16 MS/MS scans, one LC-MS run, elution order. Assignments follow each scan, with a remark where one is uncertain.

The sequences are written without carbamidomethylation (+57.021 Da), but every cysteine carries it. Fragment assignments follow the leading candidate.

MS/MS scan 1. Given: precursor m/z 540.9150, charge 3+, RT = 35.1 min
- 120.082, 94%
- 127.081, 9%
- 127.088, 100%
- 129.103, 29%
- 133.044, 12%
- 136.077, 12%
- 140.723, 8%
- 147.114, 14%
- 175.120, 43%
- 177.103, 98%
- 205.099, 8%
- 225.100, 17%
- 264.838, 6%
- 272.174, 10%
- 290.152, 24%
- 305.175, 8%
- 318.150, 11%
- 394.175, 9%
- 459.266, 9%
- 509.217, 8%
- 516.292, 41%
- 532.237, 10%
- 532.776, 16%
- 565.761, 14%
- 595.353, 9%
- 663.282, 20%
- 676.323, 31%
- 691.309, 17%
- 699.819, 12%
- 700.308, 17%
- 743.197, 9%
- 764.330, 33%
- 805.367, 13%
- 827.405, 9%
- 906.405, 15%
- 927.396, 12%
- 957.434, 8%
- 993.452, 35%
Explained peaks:
ion	m/z
imm(F)	120.082
imm(C(cam))	133.044
y1	175.120
a2	177.103
b2	205.099
SH internal	225.100
y7-18^2	394.175
y4	459.266
y5	516.292
y10^2	565.761
y6	676.323
y13-18^2	699.819
y13-17^2	700.308
y7	805.367
y8	906.405
b9-18	927.396
y9	993.452
Rank 1: GFQASHSTECGGQVR - confident, 99%

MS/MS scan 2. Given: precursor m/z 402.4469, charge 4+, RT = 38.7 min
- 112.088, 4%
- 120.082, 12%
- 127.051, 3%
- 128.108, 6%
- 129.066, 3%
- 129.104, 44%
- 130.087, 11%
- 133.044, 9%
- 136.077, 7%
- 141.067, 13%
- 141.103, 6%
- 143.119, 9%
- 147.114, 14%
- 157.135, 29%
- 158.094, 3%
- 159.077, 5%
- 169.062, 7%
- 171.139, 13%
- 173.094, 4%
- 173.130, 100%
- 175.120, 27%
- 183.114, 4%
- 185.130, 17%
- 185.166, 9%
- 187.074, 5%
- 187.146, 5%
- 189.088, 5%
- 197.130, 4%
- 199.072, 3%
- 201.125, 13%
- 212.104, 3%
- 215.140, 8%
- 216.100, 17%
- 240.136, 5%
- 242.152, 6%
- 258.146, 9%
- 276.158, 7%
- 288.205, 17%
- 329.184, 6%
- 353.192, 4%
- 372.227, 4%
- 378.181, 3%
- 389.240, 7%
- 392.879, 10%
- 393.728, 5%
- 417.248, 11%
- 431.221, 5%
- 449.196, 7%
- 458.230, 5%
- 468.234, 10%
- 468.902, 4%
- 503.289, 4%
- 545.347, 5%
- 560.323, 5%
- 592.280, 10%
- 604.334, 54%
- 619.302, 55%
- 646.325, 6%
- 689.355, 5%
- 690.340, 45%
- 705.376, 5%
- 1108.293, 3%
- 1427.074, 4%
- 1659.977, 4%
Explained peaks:
ion	m/z
imm(R-17)	112.088
imm(C(cam))	133.044
y1-17	158.094
a2	159.077
b2-18	169.062
y1	175.120
b2	187.074
y2	288.205
y5^2	353.192
y9^3	392.879
y3	417.248
y10^3	431.221
y4	545.347
y10^2	646.325
y5	705.376
Rank 1: EGEDDRTVCKEIR - probable, 90%

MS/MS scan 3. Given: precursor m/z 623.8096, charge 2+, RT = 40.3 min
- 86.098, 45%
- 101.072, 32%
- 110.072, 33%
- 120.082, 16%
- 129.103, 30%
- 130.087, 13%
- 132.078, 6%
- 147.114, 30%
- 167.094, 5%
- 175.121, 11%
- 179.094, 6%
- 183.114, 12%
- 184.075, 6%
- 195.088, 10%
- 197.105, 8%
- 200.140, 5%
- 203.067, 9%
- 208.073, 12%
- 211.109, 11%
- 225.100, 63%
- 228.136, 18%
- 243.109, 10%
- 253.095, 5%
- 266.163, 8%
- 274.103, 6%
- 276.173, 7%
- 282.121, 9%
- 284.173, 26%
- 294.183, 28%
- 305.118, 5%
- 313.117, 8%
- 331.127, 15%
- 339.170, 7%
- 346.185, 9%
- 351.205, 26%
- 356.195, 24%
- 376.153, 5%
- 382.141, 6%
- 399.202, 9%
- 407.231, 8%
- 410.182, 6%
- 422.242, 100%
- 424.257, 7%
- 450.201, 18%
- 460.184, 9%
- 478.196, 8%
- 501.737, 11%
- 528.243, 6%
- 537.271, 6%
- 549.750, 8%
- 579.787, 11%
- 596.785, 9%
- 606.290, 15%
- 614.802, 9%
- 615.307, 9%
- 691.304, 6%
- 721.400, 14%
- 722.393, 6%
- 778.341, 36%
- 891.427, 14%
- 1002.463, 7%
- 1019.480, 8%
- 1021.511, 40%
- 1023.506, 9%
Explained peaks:
ion	m/z
imm(L/I)	86.098
imm(Q)	101.072
imm(H)	110.072
y1-18	129.103
y1-17	130.087
y1	147.114
a2	200.140
b2-17	211.109
b2	228.136
y2-18	266.163
y2	284.173
b3-17	339.170
b3	356.195
EDH internal	382.141
y3	399.202
y8-17^2	501.737
y4	528.243
prec-18^2	614.802
prec-18^2+i	615.307
y5	691.304
y6	778.341
y7	891.427
y8-17	1002.463
y8	1019.480
Rank 1: LNQISYEDHK - confident, 99%

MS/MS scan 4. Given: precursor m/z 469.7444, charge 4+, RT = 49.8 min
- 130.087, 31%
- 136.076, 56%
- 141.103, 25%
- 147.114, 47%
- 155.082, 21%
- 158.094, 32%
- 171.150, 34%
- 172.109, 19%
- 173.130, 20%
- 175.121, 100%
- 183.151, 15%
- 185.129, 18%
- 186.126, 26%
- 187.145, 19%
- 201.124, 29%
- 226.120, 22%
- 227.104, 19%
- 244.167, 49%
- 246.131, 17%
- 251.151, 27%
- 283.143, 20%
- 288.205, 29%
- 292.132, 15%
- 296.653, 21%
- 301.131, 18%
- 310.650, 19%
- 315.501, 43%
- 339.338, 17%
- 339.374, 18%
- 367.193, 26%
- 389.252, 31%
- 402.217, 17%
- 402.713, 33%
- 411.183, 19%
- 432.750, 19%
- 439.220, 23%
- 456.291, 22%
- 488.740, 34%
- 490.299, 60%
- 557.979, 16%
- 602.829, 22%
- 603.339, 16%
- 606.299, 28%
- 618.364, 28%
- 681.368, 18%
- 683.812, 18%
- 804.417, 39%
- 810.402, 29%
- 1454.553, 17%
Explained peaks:
ion	m/z
y1-17	158.094
y1	175.121
y3-18^2	186.126
APG internal	226.120
PGQ internal	283.143
y2	288.205
y3	389.252
y7^2	402.217
b9^2	488.740
y4	490.299
y11-17^2	602.829
y5	618.364
Rank 1: GDPRDNHLAPGQQTTLR - probable, 90%

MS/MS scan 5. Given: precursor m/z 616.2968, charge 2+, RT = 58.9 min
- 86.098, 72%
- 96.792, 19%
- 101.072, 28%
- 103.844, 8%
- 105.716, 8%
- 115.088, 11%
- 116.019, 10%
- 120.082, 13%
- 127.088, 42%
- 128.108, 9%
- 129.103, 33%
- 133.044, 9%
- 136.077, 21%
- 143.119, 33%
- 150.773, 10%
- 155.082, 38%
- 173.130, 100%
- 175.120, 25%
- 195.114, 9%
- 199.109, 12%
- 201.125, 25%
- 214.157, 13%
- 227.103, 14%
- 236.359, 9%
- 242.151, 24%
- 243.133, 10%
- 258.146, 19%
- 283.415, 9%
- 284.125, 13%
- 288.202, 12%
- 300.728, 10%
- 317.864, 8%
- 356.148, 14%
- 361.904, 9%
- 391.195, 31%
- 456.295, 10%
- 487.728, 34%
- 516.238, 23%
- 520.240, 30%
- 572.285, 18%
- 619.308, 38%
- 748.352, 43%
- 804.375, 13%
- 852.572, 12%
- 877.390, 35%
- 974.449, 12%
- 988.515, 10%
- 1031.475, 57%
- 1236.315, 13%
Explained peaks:
ion	m/z
imm(L/I)	86.098
GP-28 internal	127.088
GP internal	155.082
a2	173.130
PE-28 internal	199.109
b2	201.125
PE internal	227.103
b3	258.146
GPE internal	284.125
PEE internal	356.148
y3	391.195
y8^2	487.728
y9^2	516.238
y4	520.240
y5	619.308
y6	748.352
y7	877.390
y8	974.449
y9	1031.475
Rank 1: SIGPEEVESRE - confident, 99%

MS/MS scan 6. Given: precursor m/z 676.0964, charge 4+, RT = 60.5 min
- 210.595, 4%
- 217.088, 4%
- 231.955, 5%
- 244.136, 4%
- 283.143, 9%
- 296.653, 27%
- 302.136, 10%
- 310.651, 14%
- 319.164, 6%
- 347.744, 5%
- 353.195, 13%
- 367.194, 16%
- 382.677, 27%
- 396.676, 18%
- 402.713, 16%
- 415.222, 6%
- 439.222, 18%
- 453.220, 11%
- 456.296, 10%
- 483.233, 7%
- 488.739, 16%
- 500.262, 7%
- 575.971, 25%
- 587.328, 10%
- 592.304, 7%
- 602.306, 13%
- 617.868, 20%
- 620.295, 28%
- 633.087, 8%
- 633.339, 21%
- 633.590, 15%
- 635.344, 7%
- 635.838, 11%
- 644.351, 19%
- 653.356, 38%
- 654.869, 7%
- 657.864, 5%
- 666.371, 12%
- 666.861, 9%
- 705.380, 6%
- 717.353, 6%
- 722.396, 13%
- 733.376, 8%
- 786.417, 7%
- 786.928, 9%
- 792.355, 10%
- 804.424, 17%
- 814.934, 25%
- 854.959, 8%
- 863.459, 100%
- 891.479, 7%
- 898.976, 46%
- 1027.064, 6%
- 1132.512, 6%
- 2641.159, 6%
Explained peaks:
ion	m/z
PGQ internal	283.143
b7^2	396.676
b8^2	453.220
PRDN internal	483.233
b9^2	488.739
y16^3	575.971
y6	602.306
PRDNH internal	620.295
y23^4	633.087
y23^4+i	633.339
y23^4+2i	633.590
y13^2	722.396
PRDNHL internal	733.376
y14^2	786.417
b7	792.355
y15^2	814.934
y16-17^2	854.959
y16^2	863.459
y17^2	898.976
Rank 1: GDPRDNHLAPGQQTTLRIEGNQGAR - probable, 90%

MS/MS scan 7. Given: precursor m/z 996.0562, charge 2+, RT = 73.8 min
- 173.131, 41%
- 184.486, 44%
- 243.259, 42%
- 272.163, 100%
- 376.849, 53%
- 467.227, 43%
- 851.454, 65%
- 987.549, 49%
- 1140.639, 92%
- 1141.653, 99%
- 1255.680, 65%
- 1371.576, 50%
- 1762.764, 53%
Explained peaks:
ion	m/z
a2	173.131
b3	272.163
HTLD internal	467.227
b8	851.454
prec-17^2	987.549
y11	1140.639
y12	1255.680
Rank 1: TVAIHTLDPEKLGQGGVQK - possible, 60%; alternatively another sequence or form - possible, 40%

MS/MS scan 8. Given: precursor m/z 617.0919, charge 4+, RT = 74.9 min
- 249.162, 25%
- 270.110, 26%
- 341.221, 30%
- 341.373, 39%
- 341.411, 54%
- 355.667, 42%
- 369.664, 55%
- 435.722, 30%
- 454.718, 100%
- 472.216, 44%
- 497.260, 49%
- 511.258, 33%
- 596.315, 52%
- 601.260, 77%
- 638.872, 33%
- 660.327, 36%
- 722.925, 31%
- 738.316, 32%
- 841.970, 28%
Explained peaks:
ion	m/z
GILG internal	341.221
b6^2	369.664
b8^2	454.718
b4	472.216
b9^2	511.258
b11^2	596.315
b5	601.260
y14^2	722.925
b6	738.316
Rank 1: RAEDEHLGILGPPIHANVGDKVK - probable, 90%

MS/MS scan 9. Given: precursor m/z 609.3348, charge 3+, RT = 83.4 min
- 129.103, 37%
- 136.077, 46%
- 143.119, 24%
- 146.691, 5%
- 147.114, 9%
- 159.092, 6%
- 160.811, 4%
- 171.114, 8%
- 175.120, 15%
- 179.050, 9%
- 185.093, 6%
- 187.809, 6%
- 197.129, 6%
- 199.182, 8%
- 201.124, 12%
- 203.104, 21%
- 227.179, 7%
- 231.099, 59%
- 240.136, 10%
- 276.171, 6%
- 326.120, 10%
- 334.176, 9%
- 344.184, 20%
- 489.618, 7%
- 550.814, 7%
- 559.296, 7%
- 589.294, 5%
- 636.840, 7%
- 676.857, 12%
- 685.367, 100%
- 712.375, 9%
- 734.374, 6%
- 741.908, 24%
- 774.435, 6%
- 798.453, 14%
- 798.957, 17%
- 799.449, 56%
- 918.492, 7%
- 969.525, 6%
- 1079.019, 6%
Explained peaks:
ion	m/z
y1	175.120
LL-28 internal	199.182
a2	203.104
LL internal	227.179
b2	231.099
y2	276.171
b3	344.184
y9^2	550.814
y11^2	636.840
y12-17^2	676.857
y12^2	685.367
y13^2	741.908
y14^2	798.453
y14^2+i	798.957
Rank 1: TELLPGDRENLAIQTR - probable, 90%

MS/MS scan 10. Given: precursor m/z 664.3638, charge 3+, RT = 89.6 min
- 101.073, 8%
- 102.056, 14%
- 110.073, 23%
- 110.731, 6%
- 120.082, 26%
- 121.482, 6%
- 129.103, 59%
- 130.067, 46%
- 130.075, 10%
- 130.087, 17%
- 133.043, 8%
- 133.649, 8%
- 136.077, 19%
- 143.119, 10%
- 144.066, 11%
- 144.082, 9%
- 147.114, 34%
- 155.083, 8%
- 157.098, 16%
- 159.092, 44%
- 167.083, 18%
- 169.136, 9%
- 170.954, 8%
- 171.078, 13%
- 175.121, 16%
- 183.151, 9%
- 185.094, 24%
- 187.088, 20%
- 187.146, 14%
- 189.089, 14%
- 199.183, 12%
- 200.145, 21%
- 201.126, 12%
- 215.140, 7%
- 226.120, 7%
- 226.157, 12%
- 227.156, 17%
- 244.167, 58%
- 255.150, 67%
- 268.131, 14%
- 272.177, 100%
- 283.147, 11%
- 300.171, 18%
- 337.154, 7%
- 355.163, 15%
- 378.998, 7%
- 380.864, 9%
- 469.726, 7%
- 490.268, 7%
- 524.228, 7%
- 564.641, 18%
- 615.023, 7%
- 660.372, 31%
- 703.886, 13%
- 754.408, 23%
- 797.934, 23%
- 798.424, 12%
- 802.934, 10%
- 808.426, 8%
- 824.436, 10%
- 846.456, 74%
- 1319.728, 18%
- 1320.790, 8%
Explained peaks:
ion	m/z
y1-18	129.103
y1-17	130.087
imm(Y)	136.077
y1	147.114
imm(W)	159.092
y2-18	226.157
y2	244.167
a2	272.177
b2	300.171
y16^3	564.641
y12^2	660.372
y13^2	703.886
y14^2	754.408
y15^2	797.934
y16^2	846.456
y12	1319.728
Rank 1: WLPSTSPVTGYRVTTTPK - probable, 90%

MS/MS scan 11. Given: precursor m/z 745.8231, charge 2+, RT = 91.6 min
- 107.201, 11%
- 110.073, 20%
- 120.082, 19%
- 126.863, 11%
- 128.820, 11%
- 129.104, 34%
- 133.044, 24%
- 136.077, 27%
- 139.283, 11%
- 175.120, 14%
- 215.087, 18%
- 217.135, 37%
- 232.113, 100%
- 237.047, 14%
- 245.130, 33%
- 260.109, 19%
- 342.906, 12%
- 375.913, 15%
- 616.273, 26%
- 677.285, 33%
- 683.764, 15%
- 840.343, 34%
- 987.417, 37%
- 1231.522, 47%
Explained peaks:
ion	m/z
imm(F)	120.082
a1	133.044
imm(Y)	136.077
y1	175.120
PF-28 internal	217.135
a2	232.113
PF internal	245.130
b2	260.109
y11^2	616.273
y7	677.285
y8	840.343
y9	987.417
y11	1231.522
Rank 1: CVPFFYGGCGGNR - probable, 90%

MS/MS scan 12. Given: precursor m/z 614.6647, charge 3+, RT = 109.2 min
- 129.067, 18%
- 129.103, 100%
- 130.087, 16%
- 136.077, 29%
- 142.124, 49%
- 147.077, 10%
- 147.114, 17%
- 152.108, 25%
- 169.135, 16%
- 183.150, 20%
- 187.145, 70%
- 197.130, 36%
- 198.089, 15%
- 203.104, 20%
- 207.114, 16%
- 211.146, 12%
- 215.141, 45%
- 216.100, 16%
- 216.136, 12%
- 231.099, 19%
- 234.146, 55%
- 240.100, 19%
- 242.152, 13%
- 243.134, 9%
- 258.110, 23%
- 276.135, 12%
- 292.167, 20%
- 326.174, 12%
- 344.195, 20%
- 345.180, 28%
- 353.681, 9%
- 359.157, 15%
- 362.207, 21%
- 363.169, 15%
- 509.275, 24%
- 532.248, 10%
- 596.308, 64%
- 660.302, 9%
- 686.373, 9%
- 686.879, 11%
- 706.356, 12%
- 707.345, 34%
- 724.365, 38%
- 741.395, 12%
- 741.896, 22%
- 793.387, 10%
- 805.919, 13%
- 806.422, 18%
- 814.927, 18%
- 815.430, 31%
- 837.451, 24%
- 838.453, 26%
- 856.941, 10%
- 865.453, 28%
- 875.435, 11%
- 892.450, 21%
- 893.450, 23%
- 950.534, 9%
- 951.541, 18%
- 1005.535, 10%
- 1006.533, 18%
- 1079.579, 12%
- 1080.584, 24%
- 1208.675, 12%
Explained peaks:
ion	m/z
y1-18	129.103
y1-17	130.087
imm(Y)	136.077
y1	147.114
a2	187.145
b2-18	197.130
QS-18 internal	198.089
TE-28 internal	203.104
b2	215.141
QS internal	216.100
y2-18	216.136
TE internal	231.099
y2	234.146
EQ-18 internal	240.100
LQ internal	242.152
EL internal	243.134
EQ internal	258.110
FQ internal	276.135
YK internal	292.167
b3-18	326.174
y3-18	344.195
y3-17	345.180
y6-18^2	353.681
TEQ internal	359.157
y3	362.207
QSF internal	363.169
y4	509.275
y5	596.308
y6-18	706.356
y6-17	707.345
y6	724.365
y12-17^2	741.395
y12-17^2+i	741.896
y13-17^2	805.919
y13-17^2+i	806.422
y7	837.451
y7+i	838.453
b7	892.450
b7+i	893.450
y8	950.534
b8	1005.535
y9	1079.579
Rank 1: LTEQYKELLQSFQSK - confident, 99%

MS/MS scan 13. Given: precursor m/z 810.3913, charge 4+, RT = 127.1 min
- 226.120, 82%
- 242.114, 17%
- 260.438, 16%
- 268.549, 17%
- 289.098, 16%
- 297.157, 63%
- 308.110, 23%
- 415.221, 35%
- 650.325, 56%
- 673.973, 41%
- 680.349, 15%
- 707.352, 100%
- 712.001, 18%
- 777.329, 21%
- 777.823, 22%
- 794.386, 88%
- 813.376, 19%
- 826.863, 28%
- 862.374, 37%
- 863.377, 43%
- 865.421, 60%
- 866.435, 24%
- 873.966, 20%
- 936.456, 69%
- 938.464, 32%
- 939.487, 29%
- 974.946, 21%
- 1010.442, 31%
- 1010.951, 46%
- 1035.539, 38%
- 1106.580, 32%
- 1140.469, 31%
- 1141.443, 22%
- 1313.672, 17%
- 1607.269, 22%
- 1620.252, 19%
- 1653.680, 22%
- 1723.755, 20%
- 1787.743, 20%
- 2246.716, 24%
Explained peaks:
ion	m/z
PQ internal	226.120
SGP internal	242.114
CQ internal	289.098
APQ internal	297.157
b2	308.110
y6	650.325
y7	707.352
b13^2	777.329
y8	794.386
b14^2	826.863
b15^2	862.374
y9	865.421
y10	936.456
b17^2	974.946
b18^2	1010.442
b18^2+i	1010.951
y11	1035.539
y12	1106.580
b8	1140.469
b15	1723.755
Rank 1: FCQEFQHYPAMGGVAPQALAVAASGPGSSFR - probable, 90%

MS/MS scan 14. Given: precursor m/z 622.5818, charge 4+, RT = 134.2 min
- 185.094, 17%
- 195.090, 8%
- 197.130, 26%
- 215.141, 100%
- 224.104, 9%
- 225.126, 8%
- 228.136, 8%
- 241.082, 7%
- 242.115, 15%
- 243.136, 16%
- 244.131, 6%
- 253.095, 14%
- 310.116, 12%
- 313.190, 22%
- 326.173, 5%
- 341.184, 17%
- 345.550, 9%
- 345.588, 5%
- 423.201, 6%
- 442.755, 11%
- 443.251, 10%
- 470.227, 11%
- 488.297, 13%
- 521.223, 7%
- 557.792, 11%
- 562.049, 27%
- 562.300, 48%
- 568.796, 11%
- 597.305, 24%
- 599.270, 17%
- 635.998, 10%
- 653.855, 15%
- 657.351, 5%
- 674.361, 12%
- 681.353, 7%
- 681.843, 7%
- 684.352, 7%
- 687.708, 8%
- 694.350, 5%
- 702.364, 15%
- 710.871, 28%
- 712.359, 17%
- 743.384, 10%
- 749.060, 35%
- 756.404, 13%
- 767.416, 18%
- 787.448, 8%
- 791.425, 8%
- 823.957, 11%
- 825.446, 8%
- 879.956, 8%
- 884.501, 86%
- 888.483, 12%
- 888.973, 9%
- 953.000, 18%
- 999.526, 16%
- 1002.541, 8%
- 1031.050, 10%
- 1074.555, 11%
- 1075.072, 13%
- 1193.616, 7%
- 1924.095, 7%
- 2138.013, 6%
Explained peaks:
ion	m/z
PS internal	185.094
GH internal	195.090
a2	215.141
PSG-18 internal	224.104
b2-18	225.126
LN internal	228.136
PSG internal	242.115
b2	243.136
SGV internal	244.131
HD internal	253.095
GHD internal	310.116
DPL internal	326.173
PSGV internal	341.184
LGHD internal	423.201
y8^2	442.755
PSGVE internal	470.227
y4	488.297
y21^4	562.049
y21^4+i	562.300
y10^2	568.796
y11^2	597.305
PSGVEE internal	599.270
y12^2	653.855
y6	674.361
y19^3	687.708
b7-18	694.350
y13-17^2	702.364
y13^2	710.871
b7	712.359
y21^3	749.060
y14^2	767.416
y7	787.448
y15^2	823.957
y16-17^2	879.956
y8	884.501
y16^2	888.483
y17^2	953.000
y9	999.526
y18^2	1002.541
y19^2	1031.050
y20^2	1074.555
y11	1193.616
Rank 1: ELPSGVEELLNLGHDPLADRGQK - confident, 99%

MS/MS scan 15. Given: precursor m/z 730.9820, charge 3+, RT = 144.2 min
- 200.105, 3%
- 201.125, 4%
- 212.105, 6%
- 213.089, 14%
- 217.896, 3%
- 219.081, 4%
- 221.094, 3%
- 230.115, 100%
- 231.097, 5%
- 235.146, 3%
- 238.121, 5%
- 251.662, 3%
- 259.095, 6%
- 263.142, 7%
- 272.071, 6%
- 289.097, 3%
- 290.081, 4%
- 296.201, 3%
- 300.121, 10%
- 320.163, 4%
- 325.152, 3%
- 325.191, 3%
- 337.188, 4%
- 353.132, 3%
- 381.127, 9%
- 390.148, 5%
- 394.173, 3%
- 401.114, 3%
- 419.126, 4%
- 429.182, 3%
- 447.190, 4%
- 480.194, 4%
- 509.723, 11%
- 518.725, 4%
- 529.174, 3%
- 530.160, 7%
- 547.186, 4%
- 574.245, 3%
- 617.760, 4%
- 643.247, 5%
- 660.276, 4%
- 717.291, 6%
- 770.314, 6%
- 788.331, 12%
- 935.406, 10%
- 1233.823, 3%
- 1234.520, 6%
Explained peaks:
ion	m/z
y2-18	212.105
y2-17	213.089
SM internal	219.081
YG internal	221.094
y2	230.115
VY-28 internal	235.146
EE internal	259.095
VY internal	263.142
b2-17	272.071
b2	289.097
CE internal	290.081
AFT internal	320.163
YGC internal	381.127
y3	390.148
b3-17	401.114
CEE internal	419.126
VYGC internal	480.194
b4-18	529.174
b4-17	530.160
b4	547.186
b5-17	643.247
b5	660.276
b6	717.291
b7-18	770.314
b7	788.331
b8	935.406
b11-18	1234.520
Rank 1: QCEELGAFTESMVVYGCPN - probable, 90%

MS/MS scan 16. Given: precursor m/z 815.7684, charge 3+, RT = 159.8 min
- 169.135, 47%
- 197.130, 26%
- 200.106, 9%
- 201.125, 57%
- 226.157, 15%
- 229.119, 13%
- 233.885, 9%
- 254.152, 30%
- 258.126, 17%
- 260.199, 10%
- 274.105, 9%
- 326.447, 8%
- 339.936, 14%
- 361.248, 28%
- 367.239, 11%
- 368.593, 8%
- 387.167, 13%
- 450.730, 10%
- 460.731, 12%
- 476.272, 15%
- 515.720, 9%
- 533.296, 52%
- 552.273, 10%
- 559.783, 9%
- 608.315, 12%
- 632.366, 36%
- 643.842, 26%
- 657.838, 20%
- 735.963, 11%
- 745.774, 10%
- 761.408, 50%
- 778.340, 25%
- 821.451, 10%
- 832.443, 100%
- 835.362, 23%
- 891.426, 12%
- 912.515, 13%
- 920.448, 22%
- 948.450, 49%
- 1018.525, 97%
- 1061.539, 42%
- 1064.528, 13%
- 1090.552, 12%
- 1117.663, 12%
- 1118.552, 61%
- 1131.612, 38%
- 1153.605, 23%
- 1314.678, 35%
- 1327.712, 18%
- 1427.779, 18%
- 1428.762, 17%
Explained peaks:
ion	m/z
PV-28 internal	169.135
PV internal	197.130
EV-28 internal	201.125
EV internal	229.119
GPV internal	254.152
WA internal	258.126
y2	260.199
GDT internal	274.105
y3	361.248
LGPV internal	367.239
WAE internal	387.167
y4	476.272
y5	533.296
b11^2	559.783
b12^2	608.315
y6	632.366
b13^2	657.838
y7	761.408
b7	778.340
y8	832.443
b8	835.362
a9	920.448
b9	948.450
y9	1018.525
b10	1061.539
a11	1090.552
b11	1118.552
y10	1131.612
b13	1314.678
b14	1427.779
Rank 1: GPDEEHLGILGPVIWAEVGDTIK - confident, 99%

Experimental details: Species sampled: Mus musculus. Sample conditions: strain: AML12; material: extracellular vesicles from hepatocyte conditioned medium; genotype: wild type; medium: serum-free medium; time: 48 h conditioning; extract: ultracentrifugation EV pellet. The peptides come from proteins digested with trypsin. For these measurements the instrument was Q Exactive.